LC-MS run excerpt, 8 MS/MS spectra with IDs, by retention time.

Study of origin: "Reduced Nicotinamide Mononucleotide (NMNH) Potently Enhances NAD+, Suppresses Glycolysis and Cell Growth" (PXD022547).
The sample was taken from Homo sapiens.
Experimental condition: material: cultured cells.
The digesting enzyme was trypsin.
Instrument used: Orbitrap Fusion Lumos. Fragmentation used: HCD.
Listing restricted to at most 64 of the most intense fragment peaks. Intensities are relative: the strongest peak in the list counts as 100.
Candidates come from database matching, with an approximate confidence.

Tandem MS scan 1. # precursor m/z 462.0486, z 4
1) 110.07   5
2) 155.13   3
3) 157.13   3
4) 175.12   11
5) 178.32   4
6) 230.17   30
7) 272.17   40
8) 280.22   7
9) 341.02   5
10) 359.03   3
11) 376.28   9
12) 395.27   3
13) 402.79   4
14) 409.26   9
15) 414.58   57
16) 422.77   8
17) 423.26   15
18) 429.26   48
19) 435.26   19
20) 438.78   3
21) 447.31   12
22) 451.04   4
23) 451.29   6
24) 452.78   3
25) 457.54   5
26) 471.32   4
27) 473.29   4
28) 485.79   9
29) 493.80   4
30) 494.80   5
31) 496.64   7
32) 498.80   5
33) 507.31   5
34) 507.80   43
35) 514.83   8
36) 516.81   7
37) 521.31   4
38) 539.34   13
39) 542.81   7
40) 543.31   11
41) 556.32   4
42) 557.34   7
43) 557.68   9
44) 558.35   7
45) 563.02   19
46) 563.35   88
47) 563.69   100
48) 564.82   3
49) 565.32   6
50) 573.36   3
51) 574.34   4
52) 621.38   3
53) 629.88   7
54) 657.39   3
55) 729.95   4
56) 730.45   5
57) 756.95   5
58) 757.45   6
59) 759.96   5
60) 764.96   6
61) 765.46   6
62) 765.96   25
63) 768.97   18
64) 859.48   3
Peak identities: 110.07 -> H immonium, 230.17 -> cleaved tag, 376.28 -> y1, 402.79 -> y3^2, 409.26 -> b3^2, 447.31 -> y2, 452.78 -> b4^2, 457.54 -> precursor-H2O^4, 471.32 -> y4^2, 514.83 -> y5^2, 521.31 -> b5^2, 629.88 -> y7^2
Peptide: (tmt)-K(tmt)TESHK(tmt)AK(tmt)
Confidence: 0.90

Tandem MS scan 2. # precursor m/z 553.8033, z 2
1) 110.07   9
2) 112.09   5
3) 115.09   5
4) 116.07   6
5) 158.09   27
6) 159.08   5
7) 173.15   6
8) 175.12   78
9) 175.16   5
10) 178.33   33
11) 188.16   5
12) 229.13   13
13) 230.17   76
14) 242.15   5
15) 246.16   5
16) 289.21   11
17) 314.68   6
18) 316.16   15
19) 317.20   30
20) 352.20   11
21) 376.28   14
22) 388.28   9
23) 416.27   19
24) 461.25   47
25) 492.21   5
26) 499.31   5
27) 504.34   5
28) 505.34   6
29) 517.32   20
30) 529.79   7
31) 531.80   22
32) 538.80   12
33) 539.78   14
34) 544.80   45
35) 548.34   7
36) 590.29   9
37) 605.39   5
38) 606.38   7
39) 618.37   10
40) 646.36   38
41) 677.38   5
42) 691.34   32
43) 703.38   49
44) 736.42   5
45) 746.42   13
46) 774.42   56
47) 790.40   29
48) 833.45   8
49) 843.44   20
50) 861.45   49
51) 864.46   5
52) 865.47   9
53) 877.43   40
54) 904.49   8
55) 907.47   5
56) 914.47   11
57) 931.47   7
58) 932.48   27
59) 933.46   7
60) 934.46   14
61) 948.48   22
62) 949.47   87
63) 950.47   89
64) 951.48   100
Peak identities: 112.09 -> R-NH3 immonium, 158.09 -> y1-NH3, 159.08 -> internal-AS, 175.12 -> y1, 229.13 -> y2-NH3, 230.17 -> cleaved tag, 246.16 -> y2, 289.21 -> a1, 316.16 -> y3-NH3, 317.20 -> b1, 388.28 -> a2, 416.27 -> b2, 461.25 -> y5, 499.31 -> b3-H2O, 517.32 -> b3, 544.80 -> precursor-H2O^2, 590.29 -> y6, 618.37 -> a4, 646.36 -> b4, 691.34 -> y7, 703.38 -> b5, 746.42 -> a6, 774.42 -> b6, 790.40 -> y8, 843.44 -> b7-H2O, 861.45 -> b7, 904.49 -> a8, 914.47 -> b8-H2O, 932.48 -> b8
Peptide: (tmt)-SVTEGASAR
Confidence: 0.99

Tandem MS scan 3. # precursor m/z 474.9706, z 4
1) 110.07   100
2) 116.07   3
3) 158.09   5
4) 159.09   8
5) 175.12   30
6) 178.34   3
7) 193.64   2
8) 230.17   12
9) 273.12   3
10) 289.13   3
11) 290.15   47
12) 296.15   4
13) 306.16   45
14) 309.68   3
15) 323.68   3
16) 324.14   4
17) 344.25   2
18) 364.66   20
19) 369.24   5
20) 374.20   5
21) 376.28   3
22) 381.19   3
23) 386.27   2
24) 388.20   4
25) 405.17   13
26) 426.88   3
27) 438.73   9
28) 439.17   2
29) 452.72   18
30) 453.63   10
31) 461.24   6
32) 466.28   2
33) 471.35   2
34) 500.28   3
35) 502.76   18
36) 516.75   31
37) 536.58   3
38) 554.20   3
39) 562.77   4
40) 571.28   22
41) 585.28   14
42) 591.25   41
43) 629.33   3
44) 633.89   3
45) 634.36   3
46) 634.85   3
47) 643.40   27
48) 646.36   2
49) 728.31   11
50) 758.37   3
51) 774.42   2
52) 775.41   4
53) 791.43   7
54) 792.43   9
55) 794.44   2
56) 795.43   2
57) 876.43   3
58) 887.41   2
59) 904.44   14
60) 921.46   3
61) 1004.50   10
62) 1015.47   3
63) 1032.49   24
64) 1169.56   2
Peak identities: 110.07 -> H immonium, 158.09 -> y1-NH3, 159.09 -> W immonium, 175.12 -> y1, 193.64 -> b1^2, 230.17 -> cleaved tag, 273.12 -> y2-NH3, 290.15 -> y2, 296.15 -> internal-HW-CO, 323.68 -> b3^2, 324.14 -> internal-HW, 364.66 -> y5^2, 386.27 -> b1, 388.20 -> b4^2, 405.17 -> y3, 439.17 -> internal-HWD, 452.72 -> b5^2, 500.28 -> b2-NH3, 516.75 -> b6^2, 536.58 -> b10^3, 554.20 -> internal-HWDD, 585.28 -> b7^2, 591.25 -> y4, 629.33 -> b3-NH3, 646.36 -> b3, 728.31 -> y5, 758.37 -> b4-NH3, 887.41 -> b5-NH3, 904.44 -> b5, 1004.50 -> a6, 1015.47 -> b6-NH3, 1032.49 -> b6, 1169.56 -> b7
Peptide: (tmt)-RMEEEQHHWDDR
Confidence: 0.99

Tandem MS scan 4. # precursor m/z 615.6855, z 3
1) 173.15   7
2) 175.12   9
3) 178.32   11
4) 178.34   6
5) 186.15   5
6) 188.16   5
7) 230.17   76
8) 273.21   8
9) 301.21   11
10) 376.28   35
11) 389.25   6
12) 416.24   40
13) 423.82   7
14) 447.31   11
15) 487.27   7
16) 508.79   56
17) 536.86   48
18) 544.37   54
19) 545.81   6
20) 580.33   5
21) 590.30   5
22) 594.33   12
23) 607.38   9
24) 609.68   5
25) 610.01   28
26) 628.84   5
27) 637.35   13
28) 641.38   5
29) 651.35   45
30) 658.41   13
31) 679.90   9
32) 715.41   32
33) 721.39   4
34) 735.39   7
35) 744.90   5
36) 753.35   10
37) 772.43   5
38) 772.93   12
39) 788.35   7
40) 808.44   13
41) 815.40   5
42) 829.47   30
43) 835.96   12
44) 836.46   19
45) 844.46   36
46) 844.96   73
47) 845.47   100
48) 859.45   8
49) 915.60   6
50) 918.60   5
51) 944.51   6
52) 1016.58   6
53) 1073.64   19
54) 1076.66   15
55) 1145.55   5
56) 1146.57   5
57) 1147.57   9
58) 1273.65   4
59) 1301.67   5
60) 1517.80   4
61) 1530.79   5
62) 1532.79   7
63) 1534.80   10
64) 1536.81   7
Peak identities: 230.17 -> cleaved tag, 273.21 -> a1, 301.21 -> b1, 376.28 -> y1, 416.24 -> b2, 447.31 -> y2, 487.27 -> b3, 508.79 -> b6^2, 544.37 -> y3, 594.33 -> b8^2, 609.68 -> precursor-H2O^3, 610.01 -> precursor-NH3^3, 641.38 -> y4-NH3, 651.35 -> b9^2, 658.41 -> y4, 679.90 -> y9^2, 715.41 -> y10^2, 735.39 -> b11^2, 772.93 -> y11^2, 829.47 -> y6, 944.51 -> y7, 1016.58 -> b6
Peptide: (tmt)-ADAGK(tmt)DGNNPAK(tmt)
Confidence: 0.99

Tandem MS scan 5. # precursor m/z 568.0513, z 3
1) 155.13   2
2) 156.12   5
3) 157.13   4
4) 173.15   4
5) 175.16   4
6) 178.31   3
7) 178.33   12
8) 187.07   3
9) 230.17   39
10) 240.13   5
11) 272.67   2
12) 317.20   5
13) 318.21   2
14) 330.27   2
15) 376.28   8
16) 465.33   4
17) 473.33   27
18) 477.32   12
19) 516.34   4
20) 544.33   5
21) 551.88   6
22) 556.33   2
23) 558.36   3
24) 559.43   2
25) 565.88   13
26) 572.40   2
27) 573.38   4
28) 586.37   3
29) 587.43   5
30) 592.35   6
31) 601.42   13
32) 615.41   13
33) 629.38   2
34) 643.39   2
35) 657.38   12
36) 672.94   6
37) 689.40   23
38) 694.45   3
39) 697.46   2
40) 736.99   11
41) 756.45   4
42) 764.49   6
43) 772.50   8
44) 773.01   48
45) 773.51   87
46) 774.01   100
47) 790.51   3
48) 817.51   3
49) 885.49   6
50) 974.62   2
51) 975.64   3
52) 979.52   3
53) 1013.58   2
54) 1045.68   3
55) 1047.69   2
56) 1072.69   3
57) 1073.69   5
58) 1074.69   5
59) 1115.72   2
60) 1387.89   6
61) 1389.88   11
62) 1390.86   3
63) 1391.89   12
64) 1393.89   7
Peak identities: 230.17 -> cleaved tag, 376.28 -> y1, 465.33 -> y4^2, 473.33 -> y2, 544.33 -> internal-GEK(tmt), 558.36 -> y6^2, 559.43 -> a1, 565.88 -> b4^2, 572.40 -> y3, 586.37 -> internal-EK(tmt)V, 587.43 -> b1, 615.41 -> b5^2, 1115.72 -> y6
Peptide: (tmt)-K(tmt)GEK(tmt)VPK(tmt)
Confidence: 0.99

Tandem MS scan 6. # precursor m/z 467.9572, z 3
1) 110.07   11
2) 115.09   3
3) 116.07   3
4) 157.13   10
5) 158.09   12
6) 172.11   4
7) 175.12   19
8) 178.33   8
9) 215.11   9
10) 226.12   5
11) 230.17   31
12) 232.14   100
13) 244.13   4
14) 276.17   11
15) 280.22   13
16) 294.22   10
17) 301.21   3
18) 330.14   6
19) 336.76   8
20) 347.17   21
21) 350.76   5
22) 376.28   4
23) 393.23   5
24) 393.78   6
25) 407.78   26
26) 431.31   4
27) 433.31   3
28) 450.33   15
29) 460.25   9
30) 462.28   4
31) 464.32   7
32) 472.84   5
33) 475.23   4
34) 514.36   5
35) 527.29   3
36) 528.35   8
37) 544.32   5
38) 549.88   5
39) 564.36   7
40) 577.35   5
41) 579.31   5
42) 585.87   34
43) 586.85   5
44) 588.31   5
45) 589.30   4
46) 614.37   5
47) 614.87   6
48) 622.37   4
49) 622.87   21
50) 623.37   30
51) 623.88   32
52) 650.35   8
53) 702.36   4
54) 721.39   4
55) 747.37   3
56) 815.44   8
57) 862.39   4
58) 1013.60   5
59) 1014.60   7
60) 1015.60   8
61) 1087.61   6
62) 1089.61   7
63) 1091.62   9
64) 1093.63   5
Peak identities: 158.09 -> y1-NH3, 175.12 -> y1, 215.11 -> y2-NH3, 230.17 -> cleaved tag, 232.14 -> y2, 294.22 -> b1^2, 330.14 -> y3-NH3, 347.17 -> y3, 350.76 -> b2^2, 407.78 -> b3^2, 462.28 -> precursor-NH3^3, 464.32 -> b4^2, 475.23 -> y4, 528.35 -> b5^2, 577.35 -> b6-NH3^2, 585.87 -> b6^2, 588.31 -> y5, 614.37 -> b7^2, 702.36 -> y6, 815.44 -> y7
Peptide: (tmt)-K(tmt)LNLQDGR
Confidence: 0.99

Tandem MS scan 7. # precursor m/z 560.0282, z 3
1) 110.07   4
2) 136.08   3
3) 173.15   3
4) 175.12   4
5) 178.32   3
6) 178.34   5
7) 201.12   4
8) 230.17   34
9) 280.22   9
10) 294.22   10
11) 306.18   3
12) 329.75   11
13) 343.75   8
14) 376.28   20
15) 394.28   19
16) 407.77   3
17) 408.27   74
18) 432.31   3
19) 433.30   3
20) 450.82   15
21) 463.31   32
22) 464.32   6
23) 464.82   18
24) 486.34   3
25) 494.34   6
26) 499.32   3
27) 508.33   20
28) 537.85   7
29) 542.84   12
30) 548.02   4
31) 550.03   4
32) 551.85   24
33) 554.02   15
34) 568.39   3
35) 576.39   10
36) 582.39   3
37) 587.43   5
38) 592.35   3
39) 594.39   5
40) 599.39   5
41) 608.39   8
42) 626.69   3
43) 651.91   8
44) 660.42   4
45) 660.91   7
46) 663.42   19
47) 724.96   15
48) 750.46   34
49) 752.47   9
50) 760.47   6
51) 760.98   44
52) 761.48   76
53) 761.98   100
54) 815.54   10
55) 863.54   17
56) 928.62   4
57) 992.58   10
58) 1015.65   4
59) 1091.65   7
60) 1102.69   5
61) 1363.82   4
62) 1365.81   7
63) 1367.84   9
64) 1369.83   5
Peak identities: 201.12 -> internal-IS, 230.17 -> cleaved tag, 294.22 -> b1^2, 343.75 -> b2^2, 376.28 -> y1, 408.27 -> b3^2, 463.31 -> y2, 464.82 -> b4^2, 499.32 -> b5-H2O^2, 508.33 -> b5^2, 542.84 -> b6-H2O^2, 551.85 -> b6^2, 554.02 -> precursor-H2O^3, 576.39 -> y3, 587.43 -> b1, 599.39 -> b7-H2O^2, 608.39 -> b7^2, 651.91 -> b8^2, 663.42 -> y4, 750.46 -> y5, 815.54 -> b3, 863.54 -> y6, 928.62 -> b4, 992.58 -> y7, 1015.65 -> b5, 1091.65 -> y8, 1102.69 -> b6
Peptide: (tmt)-K(tmt)VEISSLSK(tmt)
Confidence: 0.99

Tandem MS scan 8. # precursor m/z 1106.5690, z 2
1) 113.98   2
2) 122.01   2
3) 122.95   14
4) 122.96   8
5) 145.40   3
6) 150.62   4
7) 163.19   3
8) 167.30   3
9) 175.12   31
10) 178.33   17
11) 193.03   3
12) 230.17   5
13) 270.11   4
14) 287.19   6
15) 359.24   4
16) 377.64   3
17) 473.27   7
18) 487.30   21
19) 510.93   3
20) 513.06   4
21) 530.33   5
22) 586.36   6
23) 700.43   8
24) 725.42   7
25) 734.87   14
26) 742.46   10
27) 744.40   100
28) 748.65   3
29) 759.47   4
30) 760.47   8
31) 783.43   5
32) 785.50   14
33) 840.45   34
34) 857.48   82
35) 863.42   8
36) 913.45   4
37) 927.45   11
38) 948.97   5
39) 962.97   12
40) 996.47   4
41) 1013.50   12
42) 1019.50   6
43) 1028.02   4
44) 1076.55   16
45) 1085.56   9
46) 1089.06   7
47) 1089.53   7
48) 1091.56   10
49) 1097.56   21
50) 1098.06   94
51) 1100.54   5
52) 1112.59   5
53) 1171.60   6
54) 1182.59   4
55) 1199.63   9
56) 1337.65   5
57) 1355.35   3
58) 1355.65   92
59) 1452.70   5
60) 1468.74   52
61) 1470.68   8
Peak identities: 175.12 -> y1, 230.17 -> cleaved tag, 270.11 -> internal-PGD, 287.19 -> b1, 359.24 -> y3, 473.27 -> b2, 487.30 -> y4, 586.36 -> b3, 725.42 -> b4-NH3, 734.87 -> b12^2, 742.46 -> b4, 744.40 -> y7, 840.45 -> b5-NH3, 857.48 -> b5, 863.42 -> b15^2, 927.45 -> b16^2, 962.97 -> b17^2, 996.47 -> y10-NH3, 1013.50 -> y10, 1019.50 -> b18^2, 1097.56 -> precursor-H2O^2, 1098.06 -> precursor-NH3^2, 1100.54 -> y11, 1112.59 -> b8, 1199.63 -> b9, 1337.65 -> y14-H2O, 1355.65 -> y14, 1468.74 -> b12, 1470.68 -> y15
Peptide: (tmt)-GWLRDPSASPGDAGEQAIR
Confidence: 0.99